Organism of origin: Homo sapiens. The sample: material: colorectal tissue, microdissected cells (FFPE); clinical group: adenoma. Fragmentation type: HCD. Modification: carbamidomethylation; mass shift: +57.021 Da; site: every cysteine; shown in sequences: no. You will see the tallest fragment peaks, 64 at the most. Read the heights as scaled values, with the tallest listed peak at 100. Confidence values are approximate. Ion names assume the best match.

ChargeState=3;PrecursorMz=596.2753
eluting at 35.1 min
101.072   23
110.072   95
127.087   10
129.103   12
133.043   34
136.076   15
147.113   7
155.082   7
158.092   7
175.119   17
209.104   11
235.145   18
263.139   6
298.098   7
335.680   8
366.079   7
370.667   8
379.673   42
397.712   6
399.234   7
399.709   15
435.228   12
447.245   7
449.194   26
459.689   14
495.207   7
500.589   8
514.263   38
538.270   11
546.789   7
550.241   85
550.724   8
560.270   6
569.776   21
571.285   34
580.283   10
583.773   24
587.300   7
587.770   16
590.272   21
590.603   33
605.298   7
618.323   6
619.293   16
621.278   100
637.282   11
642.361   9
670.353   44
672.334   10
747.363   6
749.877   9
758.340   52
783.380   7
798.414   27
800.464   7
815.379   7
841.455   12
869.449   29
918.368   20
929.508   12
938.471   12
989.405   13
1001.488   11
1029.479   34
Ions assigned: 175.12 [y(1) +R], 449.19 [y(4) +GCG], 550.24 [y(5) +T], 621.28 [y(6) +A], 758.34 [y(7) +H], 379.67 [y(7)²⁺], 918.37 [y(8) +C], 459.69 [y(8)²⁺], 989.41 [y(9) +A], 495.21 [y(9)²⁺], 637.28 [y(12)²⁺ +GVQ], 399.23 [b(3) +RLE], 514.26 [b(4) +D], 571.29 [b(5) +G], 670.35 [b(6) +V], 335.68 [b(6)²⁺], 798.41 [b(7) +Q], 399.71 [b(7)²⁺], 869.45 [b(8) +A], 435.23 [b(8)²⁺], 1029.48 [b(9) +C], 583.77 [b(10)²⁺ +H], 619.29 [b(11)²⁺ +A], 158.09 [y(1)-NH3], 370.67 [y(7)-H2O²⁺], 550.72 [y(10)-NH3²⁺], 127.09 [b(2)-NH3²⁺], 642.36 [a(6)], 841.46 [a(8)], 1001.49 [a(9)], 590.27 [precursor-H2O³⁺], 590.60 [precursor-NH3³⁺], 209.10 [int HA], 298.10 [int CH], 101.07 [Q immonium], 110.07 [H immonium], 133.04 [C(cam) immonium]
Best hit: RLEDGVQACHATGCGR
P(correct): 0.99
Could also be: -
Molecular formula: C69H115N27O25S2 | Theoretical neutral mass: 1785.7999 Da | Precursor error: +2.3 ppm | Matched intensity: 79% | Backbone bonds with an ion: 11 of 15 | Source protein: IgGFc-binding protein (FCGBP, Q9Y6R7) | Position in protein: 4840-4855 | Organism: Homo sapiens